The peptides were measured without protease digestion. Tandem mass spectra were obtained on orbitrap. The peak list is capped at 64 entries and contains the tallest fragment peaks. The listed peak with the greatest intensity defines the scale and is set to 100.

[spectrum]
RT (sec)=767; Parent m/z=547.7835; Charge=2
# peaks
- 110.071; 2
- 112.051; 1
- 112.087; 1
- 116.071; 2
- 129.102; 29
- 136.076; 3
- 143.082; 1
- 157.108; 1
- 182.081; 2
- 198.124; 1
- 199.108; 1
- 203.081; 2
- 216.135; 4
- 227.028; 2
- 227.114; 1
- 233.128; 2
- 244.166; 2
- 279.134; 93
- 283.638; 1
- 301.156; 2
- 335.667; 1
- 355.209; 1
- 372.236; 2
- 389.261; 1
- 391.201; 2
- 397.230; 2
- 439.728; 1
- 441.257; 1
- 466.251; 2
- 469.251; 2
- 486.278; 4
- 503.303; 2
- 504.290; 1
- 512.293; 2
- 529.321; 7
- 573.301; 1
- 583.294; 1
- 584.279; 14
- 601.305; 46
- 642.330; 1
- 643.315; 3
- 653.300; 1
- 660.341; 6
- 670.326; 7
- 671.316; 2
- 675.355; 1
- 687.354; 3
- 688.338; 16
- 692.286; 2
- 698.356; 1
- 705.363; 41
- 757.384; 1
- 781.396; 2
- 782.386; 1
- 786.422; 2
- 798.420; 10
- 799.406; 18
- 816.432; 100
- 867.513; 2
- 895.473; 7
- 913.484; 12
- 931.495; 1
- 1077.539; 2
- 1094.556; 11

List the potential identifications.
RSKNDSKPY
Reliability: confident

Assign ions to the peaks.
816.432	b7+
279.134	y2+
601.305	b5+
799.406	b7-NH3+
688.338	b6+
584.279	b5-NH3+
913.484	b8+
1094.556	p+
798.420	b7-H2O+
895.473	b8-H2O+
670.326	b6-H2O+
660.341	a6+
486.278	b4+
216.135	int. SK
136.076	imm(Y)
182.081	y1+
301.156	b5++
469.251	b4-NH3+
671.316	b6-NH3+
372.236	b3+
112.087	imm(R-NH3)
227.114	b2-NH3+
198.124	int. SK-H2O
335.667	b6-H2O++
355.209	b3-NH3+
583.294	b5-H2O+

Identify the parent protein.
CUGBP Elav-like family member 1 (CELF1, Q92879), residues 478 to 486; it is shared, with other genes numbering 1.